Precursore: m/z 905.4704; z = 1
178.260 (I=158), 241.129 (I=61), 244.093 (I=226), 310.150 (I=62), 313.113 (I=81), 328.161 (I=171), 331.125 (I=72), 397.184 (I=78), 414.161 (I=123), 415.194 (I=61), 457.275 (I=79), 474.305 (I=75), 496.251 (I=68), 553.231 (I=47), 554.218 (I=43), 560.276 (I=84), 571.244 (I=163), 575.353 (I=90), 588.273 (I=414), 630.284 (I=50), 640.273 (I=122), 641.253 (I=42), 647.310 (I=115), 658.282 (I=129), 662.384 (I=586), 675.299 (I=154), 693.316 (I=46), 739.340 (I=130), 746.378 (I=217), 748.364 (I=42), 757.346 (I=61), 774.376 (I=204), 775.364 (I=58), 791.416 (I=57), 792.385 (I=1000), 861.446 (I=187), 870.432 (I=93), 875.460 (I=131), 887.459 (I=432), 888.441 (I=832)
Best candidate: NESTRSVL
Conf.: firm, 99%
Modified residues: none
Chemical formula: C36H64N12O15
Theoretical neutral mass: 904.4614 Da
Precursor mass error: +1.9 ppm
Matched intensity: 59%
Bond coverage: 6 of 7
Taxon: Homo sapiens
Observed mass: 904.463 Da
Annotation:
b2: 244.093
b3: 331.125
b4-H2O: 414.161
y4-NH3: 457.275
y4: 474.305
a5: 560.276
b5-NH3: 571.244
y5: 575.353
b5: 588.273
a6: 647.310
b6-NH3: 658.282
y6: 662.384
b6: 675.299
a7: 746.378
b7-NH3: 757.346
b7: 774.376
precursor-H2O: 887.459
precursor-NH3: 888.441

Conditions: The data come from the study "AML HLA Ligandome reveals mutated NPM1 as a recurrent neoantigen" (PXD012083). The origin of the sample is Homo sapiens. Recorded for this sample: clinical group: acute myeloid leukemia; extract: HLA-bound peptides (immunoprecipitation). Protease: none. Fragmentation mode: HCD.